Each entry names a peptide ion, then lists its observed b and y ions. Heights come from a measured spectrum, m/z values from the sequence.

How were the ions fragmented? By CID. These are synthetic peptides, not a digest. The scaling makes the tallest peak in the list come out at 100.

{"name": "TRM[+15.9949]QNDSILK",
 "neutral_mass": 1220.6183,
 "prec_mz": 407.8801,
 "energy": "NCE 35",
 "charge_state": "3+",
 "mz": [129.582,147.113,203.099,230.660,258.156,260.197,267.129,324.150,345.195,373.281,381.664,425.180,460.313,481.722,482.742,533.250,538.264,560.793,575.340,689.383,962.436],
 "intensity": [14,32,5,3,24,27,19,49,8,57,100,11,86,19,35,14,19,14,68,19,5],
 "ion": ["b(2)++","y(1)","b(3)++","y(4)++","b(2)","y(2)","b(4)++","b(5)++","y(6)++","y(3)","b(6)++","b(7)++","y(4)","b(8)++","y(8)++","b(4)","b(9)++","y(9)++","y(5)","y(6)","b(8)"]}

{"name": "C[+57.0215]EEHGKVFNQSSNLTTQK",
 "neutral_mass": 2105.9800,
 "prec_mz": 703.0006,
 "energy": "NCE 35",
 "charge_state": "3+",
 "mz": [278.595,290.081,376.219,419.123,420.687,477.267,494.221,551.243,556.182,560.783,590.351,613.203,615.272,634.318,658.788,683.852,741.298,747.899,759.326,776.410,791.426,815.868,840.367,844.939,866.391,878.458,909.461,973.982,987.435,1006.516,1101.478,1120.559,1267.628],
 "intensity": [5,12,21,16,7,26,21,16,14,7,19,9,14,2,23,7,9,9,21,70,60,19,14,84,21,100,58,5,21,23,7,14,9],
 "ion": ["b(4)++","b(2)","y(3)","b(3)","b(7)++","y(4)","b(8)++","b(9)++","b(4)","y(10)++","y(5)","b(5)","b(10)++","y(11)++","b(11)++","y(12)++","b(6)","y(13)++","b(13)++","y(14)++","y(7)","b(14)++","b(7)","y(15)++","b(15)++","y(8)","y(16)++","y(17)++","b(8)","y(9)","b(9)","y(10)","y(11)"]}

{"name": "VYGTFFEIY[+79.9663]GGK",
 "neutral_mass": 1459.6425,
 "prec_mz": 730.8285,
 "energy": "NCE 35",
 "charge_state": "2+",
 "mz": [261.156,263.139,320.160,373.660,421.208,447.194,504.185,520.728,568.277,571.252,599.763,617.269,681.294,715.345,746.312,844.388,893.380,957.472,1040.449,1141.497,1198.518,1200.501,1257.523,1314.544,1361.581],
 "intensity": [11,17,6,3,10,2,49,6,15,16,21,83,47,28,8,9,86,16,55,18,100,18,3,16,2],
 "ion": ["y(3)","b(2)","b(3)","y(6)++","b(4)","y(7)++","y(4)","y(8)++","b(5)","y(9)++","y(10)++","y(5)","y(11)++","b(6)","y(6)","b(7)","y(7)","b(8)","y(8)","y(9)","y(10)","b(9)","b(10)","b(11)","y(11)"]}

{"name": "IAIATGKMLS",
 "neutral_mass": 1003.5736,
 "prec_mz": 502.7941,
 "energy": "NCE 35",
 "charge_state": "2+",
 "mz": [185.128,219.134,298.213,350.174,369.250,393.731,410.733,446.252,450.273,470.297,478.269,527.319,535.291,636.339,655.414,707.376,786.454,820.460,891.497,899.538],
 "intensity": [33,9,32,3,33,14,29,6,100,34,6,4,73,78,7,78,67,58,6,69],
 "ion": ["b(2)","y(2)","b(3)","y(3)","b(4)","b(8)++","y(8)++","y(9)++","b(9)++","b(5)","y(4)","b(6)","y(5)","y(6)","b(7)","y(7)","b(8)","y(8)","y(9)","b(9)"]}

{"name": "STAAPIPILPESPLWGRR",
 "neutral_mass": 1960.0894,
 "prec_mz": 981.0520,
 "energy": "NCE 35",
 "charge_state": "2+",
 "mz": [331.161,388.242,428.214,541.298,549.296,574.321,605.838,638.351,662.380,687.405,710.907,751.435,767.449,784.458,851.494,864.519,871.490,887.012,937.536,1000.532,1090.614,1097.585,1177.646,1210.669,1323.753,1387.783,1420.806,1533.890,1573.862,1630.943,1786.985],
 "intensity": [6,3,9,22,16,4,15,4,3,3,91,13,32,19,57,15,100,35,7,3,19,74,3,25,4,3,60,4,1,15,25],
 "ion": ["b(4)","y(3)","b(5)","b(6)","y(9)++","y(4)","y(10)++","b(7)","y(11)++","y(5)","y(12)++","b(8)","y(13)++","y(6)","y(15)++","b(9)","y(7)","y(16)++","y(17)++","y(8)","b(11)","y(9)","b(12)","y(10)","y(11)","b(14)","y(12)","y(13)","b(15)","y(14)","b(17)"]}

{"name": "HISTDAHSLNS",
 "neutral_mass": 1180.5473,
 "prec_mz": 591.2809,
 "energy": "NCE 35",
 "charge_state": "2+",
 "mz": [220.093,333.177,338.182,381.680,420.209,425.196,439.230,481.738,538.760,554.257,557.268,625.294,628.305,743.332,762.353,844.380,849.385,962.469],
 "intensity": [5,2,31,3,3,11,4,12,100,17,6,6,17,8,12,39,9,14],
 "ion": ["y(2)","y(3)","b(3)","b(7)++","y(4)","b(8)++","b(4)","b(9)++","b(10)++","b(5)","y(5)","b(6)","y(6)","y(7)","b(7)","y(8)","b(8)","b(9)"]}